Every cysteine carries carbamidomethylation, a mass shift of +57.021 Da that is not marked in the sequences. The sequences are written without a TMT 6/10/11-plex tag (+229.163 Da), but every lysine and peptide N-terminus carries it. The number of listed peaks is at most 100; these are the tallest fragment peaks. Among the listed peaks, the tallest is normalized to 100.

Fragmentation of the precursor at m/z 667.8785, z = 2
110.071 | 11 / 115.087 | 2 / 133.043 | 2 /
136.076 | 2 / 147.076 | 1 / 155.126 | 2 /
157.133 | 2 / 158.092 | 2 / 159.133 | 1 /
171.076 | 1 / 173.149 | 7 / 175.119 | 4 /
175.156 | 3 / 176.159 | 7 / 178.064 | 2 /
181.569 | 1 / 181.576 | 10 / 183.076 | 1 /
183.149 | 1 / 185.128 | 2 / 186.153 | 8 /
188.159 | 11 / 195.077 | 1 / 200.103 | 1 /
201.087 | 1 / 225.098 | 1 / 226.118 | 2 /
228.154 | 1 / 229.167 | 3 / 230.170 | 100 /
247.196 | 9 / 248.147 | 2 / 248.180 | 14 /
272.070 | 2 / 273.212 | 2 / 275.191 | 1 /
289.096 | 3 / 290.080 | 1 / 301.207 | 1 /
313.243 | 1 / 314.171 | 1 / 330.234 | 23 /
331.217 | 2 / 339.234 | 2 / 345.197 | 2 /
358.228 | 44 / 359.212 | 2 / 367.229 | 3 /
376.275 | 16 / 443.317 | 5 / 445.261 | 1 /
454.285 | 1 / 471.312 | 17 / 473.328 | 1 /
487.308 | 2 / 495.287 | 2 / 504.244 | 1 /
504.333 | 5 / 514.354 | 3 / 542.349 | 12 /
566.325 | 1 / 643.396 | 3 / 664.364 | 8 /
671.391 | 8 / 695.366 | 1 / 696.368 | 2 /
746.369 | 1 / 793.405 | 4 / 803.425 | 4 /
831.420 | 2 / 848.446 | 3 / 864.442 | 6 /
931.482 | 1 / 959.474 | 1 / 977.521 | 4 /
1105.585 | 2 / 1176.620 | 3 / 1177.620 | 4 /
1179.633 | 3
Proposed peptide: QLAECQK
Match confidence: almost certain
PTMs: only the fixed ones
Formula: C51[13C]8H101N13[15N]2O17S
Calculated mass: 1333.7430 Da
Error: -0.4 ppm
Intensity explained: 62%
Bond coverage: 6 of 6
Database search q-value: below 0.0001
Protein: Trafficking protein particle complex subunit 10 (Trappc10, Q3TLI0)
Protein's organism: Mus musculus
Measured neutral mass: 1333.742 Da
Identified fragments:
376.275: y(1)+
504.333: y(2)+
664.364: y(3)+
793.405: y(4)+
864.442: y(5)+
977.521: y(6)+
358.228: b(1)+
471.312: b(2)+
542.349: b(3)+
671.391: b(4)+
831.420: b(5)+
959.474: b(6)+
487.308: y(2)-NH3+
454.285: b(2)-NH3+
330.234: a(1)+
443.317: a(2)+
514.354: a(3)+
643.396: a(4)+
803.425: a(5)+
931.482: a(6)+
314.171: int. LAE
133.043: imm(C(cam))
230.170: tag ion

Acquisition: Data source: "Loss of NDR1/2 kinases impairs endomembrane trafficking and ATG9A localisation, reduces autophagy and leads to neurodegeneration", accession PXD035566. The sample comes from Mus musculus. Conditions of this sample: strain: C57BL/6J background; material: hippocampus; time: postnatal day 20; extract: total proteome (phospho-enrichment flow-through), high-pH reversed-phase fraction; tmt mix: 5 control and 5 Ndr1/2 double knockout hippocampi; fraction: high-pH fraction 4. The enzyme used for digestion was trypsin. Fragment spectra were generated by HCD and measured on Orbitrap Eclipse.